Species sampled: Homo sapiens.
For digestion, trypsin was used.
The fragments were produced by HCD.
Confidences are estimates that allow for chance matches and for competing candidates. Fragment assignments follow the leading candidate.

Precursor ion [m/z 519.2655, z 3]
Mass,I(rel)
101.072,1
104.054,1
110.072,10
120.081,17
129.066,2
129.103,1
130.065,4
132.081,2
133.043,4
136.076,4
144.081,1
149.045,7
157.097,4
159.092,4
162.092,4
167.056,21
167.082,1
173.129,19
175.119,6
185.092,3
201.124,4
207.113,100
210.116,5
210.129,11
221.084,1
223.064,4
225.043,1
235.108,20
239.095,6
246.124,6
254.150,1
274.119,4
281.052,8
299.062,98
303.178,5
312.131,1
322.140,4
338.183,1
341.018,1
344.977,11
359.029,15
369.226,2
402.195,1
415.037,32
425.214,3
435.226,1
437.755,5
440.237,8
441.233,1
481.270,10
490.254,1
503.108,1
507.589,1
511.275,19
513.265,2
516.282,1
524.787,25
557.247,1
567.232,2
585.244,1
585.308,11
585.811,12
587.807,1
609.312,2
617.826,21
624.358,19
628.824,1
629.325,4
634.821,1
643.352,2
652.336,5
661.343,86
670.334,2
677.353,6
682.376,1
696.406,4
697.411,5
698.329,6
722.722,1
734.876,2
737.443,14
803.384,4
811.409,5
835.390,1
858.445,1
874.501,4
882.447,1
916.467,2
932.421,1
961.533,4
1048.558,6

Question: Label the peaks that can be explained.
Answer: y1 (175.119), y2 (303.178), y3 (440.237), y4 (511.275), y5 (624.358), y6 (737.443), y6^2 (369.226), y7 (874.501), y7^2 (437.755), y8 (961.533), y8^2 (481.270), y9 (1048.558), y9^2 (524.787), y10^2 (617.826), y11^2 (661.343), y11^3 (441.233), y12^2 (734.876), y12^3 (490.254), b2 (235.108), b3 (322.140), b8 (932.421), y10-17^2 (609.312), y11-18^2 (652.336), a2 (207.113), precursor-18^3 (513.265), int SW-28 (246.124), int SW (274.119), int SSH (312.131), int SHL (338.183), int SSHL (425.214), immonium Q (101.072), immonium H (110.072), immonium F (120.081), immonium W (159.092)

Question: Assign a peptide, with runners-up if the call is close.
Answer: SFSWSSHLIAHQR, confident